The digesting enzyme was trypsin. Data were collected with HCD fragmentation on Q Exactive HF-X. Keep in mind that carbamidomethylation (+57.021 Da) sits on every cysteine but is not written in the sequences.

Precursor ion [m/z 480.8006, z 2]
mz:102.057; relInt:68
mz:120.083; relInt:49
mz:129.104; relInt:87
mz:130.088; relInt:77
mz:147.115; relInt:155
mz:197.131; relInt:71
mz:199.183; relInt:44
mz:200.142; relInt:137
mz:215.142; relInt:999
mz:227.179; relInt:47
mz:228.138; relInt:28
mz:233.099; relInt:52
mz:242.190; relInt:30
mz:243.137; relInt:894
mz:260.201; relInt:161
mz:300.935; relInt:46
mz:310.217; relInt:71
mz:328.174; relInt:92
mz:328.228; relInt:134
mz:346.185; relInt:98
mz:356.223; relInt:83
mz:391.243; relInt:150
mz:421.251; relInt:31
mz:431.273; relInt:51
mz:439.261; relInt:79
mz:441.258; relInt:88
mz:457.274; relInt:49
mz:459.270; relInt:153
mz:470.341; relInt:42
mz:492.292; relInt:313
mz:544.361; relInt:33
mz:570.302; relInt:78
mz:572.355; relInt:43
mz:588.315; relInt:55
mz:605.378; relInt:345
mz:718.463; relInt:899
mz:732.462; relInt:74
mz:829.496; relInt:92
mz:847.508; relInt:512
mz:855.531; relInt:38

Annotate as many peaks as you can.
102.057 imm. E, 129.104 y1-H2O, 130.088 y1-NH3, 147.115 y1, 199.183 int. IL-CO, 215.142 a2, 227.179 int. IL, 233.099 int. TM, 242.190 y2-H2O, 243.137 b2, 260.201 y2, 328.174 int. LTM-H2O, 328.228 a3, 346.185 int. LTM, 356.223 b3, 391.243 y3, 457.274 int. EILT, 459.270 int. ILTM, 492.292 y4, 605.378 y5, 718.463 y6, 829.496 y7-H2O, 847.508 y7

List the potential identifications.
IEILTMIK
P(correct): 99%

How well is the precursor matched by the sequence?
The calculated value is m/z 480.7935, and the resulting error is +14.7 ppm.

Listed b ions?
b2 and b3.